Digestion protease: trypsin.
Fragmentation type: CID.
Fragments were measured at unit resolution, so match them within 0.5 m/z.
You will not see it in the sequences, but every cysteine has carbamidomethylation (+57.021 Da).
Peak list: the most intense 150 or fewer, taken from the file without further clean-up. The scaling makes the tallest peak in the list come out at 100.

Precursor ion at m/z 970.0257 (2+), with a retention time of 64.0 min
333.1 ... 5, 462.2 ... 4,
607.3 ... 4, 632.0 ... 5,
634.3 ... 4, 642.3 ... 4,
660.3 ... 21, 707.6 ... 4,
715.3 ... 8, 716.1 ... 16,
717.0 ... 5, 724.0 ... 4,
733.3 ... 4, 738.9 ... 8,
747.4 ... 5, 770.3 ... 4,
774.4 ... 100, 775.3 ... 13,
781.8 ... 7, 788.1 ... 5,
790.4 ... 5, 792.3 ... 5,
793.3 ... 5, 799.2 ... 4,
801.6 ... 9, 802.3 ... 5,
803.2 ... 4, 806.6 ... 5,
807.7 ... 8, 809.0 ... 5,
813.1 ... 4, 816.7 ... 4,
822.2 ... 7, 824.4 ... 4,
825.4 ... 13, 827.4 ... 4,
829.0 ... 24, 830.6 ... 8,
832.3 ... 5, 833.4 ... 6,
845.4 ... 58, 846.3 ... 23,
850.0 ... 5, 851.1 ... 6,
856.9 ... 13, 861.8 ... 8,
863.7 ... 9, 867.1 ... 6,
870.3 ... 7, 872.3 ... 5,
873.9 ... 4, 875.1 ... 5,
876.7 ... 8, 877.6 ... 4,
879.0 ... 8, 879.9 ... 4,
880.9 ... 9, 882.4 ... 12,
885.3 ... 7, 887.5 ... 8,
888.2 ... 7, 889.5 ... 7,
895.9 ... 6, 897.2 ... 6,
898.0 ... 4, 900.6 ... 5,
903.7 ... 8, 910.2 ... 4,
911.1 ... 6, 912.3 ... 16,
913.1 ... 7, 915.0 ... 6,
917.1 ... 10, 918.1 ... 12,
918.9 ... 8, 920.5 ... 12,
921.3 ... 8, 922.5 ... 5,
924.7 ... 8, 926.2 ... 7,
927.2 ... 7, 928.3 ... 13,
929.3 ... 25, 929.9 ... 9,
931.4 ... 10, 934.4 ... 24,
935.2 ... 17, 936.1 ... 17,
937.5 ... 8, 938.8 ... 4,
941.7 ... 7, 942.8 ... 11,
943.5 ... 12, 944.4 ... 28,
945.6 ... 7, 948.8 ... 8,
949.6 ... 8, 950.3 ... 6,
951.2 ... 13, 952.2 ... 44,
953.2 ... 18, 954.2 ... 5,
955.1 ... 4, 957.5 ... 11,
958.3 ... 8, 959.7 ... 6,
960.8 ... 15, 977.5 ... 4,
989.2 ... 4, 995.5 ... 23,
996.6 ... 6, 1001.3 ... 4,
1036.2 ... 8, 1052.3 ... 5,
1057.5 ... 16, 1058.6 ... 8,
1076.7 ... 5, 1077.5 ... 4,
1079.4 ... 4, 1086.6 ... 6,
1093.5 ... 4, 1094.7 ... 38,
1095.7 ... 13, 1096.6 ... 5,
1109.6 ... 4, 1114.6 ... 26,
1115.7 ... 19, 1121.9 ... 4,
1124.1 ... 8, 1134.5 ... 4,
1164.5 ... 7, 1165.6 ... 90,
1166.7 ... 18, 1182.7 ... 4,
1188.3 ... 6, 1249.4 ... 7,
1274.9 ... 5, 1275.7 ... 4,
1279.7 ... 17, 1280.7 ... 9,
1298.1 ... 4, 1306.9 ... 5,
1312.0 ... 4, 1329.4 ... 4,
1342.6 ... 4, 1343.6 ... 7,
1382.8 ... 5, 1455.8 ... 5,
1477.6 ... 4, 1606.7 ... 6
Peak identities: 333.1: y3 +SVK | 462.2: y4 +E | 660.3: y6 +PT | 774.4: y7 +N | 845.4: y8 +A | 944.4: y9 +V | 1057.5: y10 +L | 1114.6: y11 +G | 1342.6: y13 +DL | 1455.8: y14 +L | 825.4: b9 | 882.4: b10 +G | 995.5: b11 +L | 1094.7: b12 +V | 1165.6: b13 +A | 1279.7: b14 +N | 1606.7: b17 +PTE | 642.3: y6-H2O | 827.4: y8-H2O | 977.5: b11-H2O | 1076.7: b12-H2O | 775.3: y7 M+1 | 846.3: y8 M+1 | 945.6: y9 M+1 | 996.6: b11 M+1 | 1058.6: y10 M+1 | 1095.7: b12 M+1 | 1115.7: y11 M+1 | 1166.7: b13 M+1 | 1280.7: b14 M+1
Top candidate: AAQAAALDLGLVANPTESVK
Match probability: 90%
Modified residues: none | Chemical formula: C84H143N23O29 | Monoisotopic mass: 1938.0422 Da | Precursor error: -2.8 ppm | Share of listed intensity explained: 40% | Backbone bonds with an ion: 10 of 19 | Observed mass: 1938.037 Da | Order not fixed by the main ion series: A1-A6, D8-L9, P15-T16, S18-K20